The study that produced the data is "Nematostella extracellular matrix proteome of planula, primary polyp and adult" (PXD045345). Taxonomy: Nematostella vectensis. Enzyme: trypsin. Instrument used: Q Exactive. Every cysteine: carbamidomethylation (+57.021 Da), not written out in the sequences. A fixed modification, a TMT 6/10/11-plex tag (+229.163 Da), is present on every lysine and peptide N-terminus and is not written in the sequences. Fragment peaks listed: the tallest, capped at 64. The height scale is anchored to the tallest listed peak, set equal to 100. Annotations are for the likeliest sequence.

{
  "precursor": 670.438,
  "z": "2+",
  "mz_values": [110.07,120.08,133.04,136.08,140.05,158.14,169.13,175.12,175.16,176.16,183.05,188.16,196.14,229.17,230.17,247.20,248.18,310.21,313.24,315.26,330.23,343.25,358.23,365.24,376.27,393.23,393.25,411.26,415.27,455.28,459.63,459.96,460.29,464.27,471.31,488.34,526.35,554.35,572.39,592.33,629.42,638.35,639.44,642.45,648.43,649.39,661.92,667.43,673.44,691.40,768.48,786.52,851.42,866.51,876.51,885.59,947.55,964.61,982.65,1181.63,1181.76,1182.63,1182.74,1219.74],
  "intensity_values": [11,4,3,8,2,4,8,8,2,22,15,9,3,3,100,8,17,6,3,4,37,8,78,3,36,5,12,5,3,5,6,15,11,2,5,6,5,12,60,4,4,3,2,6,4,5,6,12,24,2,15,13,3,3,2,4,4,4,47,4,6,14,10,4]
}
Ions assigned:
m/z 230.17: whole tag
m/z 310.21: internal PVL
m/z 330.23: a1
m/z 358.23: b1
m/z 376.27: y1
m/z 411.26: internal PVLT
m/z 455.28: b2
m/z 526.35: a3
m/z 554.35: b3
m/z 572.39: y3
m/z 639.44: a4
m/z 661.92: p-NH3^2
m/z 667.43: b4
m/z 673.44: y4
m/z 768.48: b5
m/z 786.52: y5
m/z 885.59: y6
m/z 982.65: y7
Top candidate: QPVLTPVK
Assignment confidence: 99%
Formula: C57[13C]8H112N12[15N]2O15
Calculated monoisotopic mass: 1338.8641 Da
Backbone bonds with an ion: 6 of 7
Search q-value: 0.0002
Protein: Uncharacterized protein (NEMVEDRAFT_v1g119814, A7SIM9)
Taxon: Nematostella vectensis